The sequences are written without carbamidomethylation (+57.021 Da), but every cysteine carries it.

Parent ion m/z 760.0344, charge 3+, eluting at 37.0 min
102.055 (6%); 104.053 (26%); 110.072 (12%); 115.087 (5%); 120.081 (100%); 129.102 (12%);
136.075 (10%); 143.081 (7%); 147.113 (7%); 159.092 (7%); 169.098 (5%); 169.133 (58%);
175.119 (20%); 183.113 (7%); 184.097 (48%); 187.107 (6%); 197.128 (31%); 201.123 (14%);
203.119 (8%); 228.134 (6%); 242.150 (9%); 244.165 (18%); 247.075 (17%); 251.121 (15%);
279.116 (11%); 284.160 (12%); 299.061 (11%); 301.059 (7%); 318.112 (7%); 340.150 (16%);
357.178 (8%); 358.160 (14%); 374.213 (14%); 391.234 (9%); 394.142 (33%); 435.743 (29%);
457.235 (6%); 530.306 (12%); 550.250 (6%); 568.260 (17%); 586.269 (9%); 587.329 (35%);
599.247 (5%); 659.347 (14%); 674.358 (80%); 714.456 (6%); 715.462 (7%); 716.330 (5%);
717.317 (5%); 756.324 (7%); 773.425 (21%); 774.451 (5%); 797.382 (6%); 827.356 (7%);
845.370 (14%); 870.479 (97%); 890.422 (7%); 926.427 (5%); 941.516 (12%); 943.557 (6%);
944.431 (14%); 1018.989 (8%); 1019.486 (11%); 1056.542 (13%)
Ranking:
- EVEK[+100.0160]MGAVFMDAPVSGGVGAAR (near certain, 99%)
PTMs: succinylation on K4; Mass error: +1.9 ppm; Bond coverage: 14 of 21; From protein: 3-hydroxyisobutyrate dehydrogenase, mitochondrial (Hibadh, Q99L13); Residues: 145-166; Organism: Mus musculus; Observed mass: 2277.081 Da; Order not fixed by the main ion series: E1-E3, G6-A7, F9-M10, G17-V18, G19-A21
Fragment matches:
102.055 (6%) a1; 104.053 (26%) imm M; 110.072 (12%) ?; 115.087 (5%) internal AA-CO; 120.081 (100%) imm F; 129.102 (12%) ?;
136.075 (10%) ?; 143.081 (7%) internal AA; 147.113 (7%) ?; 159.092 (7%) ?; 169.098 (5%) internal AP; 169.133 (58%) internal PV-CO;
175.119 (20%) y1; 183.113 (7%) ?; 184.097 (48%) ?; 187.107 (6%) internal VS; 197.128 (31%) internal PV; 201.123 (14%) a2;
203.119 (8%) ?; 228.134 (6%) internal GAV; 242.150 (9%) ?; 244.165 (18%) ?; 247.075 (17%) internal MD; 251.121 (15%) internal FM-CO;
279.116 (11%) internal FM; 284.160 (12%) internal PVS; 299.061 (11%) ?; 301.059 (7%) ?; 318.112 (7%) internal MDA; 340.150 (16%) b3-H2O;
357.178 (8%) ?; 358.160 (14%) b3; 374.213 (14%) y4; 391.234 (9%) ?; 394.142 (33%) internal FMD; 435.743 (29%) y10(2+);
457.235 (6%) ?; 530.306 (12%) y6; 550.250 (6%) ?; 568.260 (17%) b4-H2O; 586.269 (9%) b4; 587.329 (35%) y7;
599.247 (5%) ?; 659.347 (14%) ?; 674.358 (80%) y8; 714.456 (6%) ?; 715.462 (7%) ?; 716.330 (5%) ?;
717.317 (5%) b5; 756.324 (7%) b6-H2O; 773.425 (21%) y9; 774.451 (5%) ?; 797.382 (6%) ?; 827.356 (7%) b7-H2O;
845.370 (14%) b7; 870.479 (97%) y10; 890.422 (7%) ?; 926.427 (5%) b8-H2O; 941.516 (12%) y11; 943.557 (6%) ?;
944.431 (14%) b8; 1018.989 (8%) ?; 1019.486 (11%) ?; 1056.542 (13%) y12

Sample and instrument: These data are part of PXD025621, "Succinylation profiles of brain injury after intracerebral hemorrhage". The sample under study is from Mus musculus. Recorded for this sample: strain: C57BL/6; material: brain tissue; treatment: sham (saline injection); time: 3 days after surgery; extract: succinyllysine-enriched peptides. Enzyme used for proteolysis: trypsin. MS instrument: Q Exactive HF | fragmentation: HCD.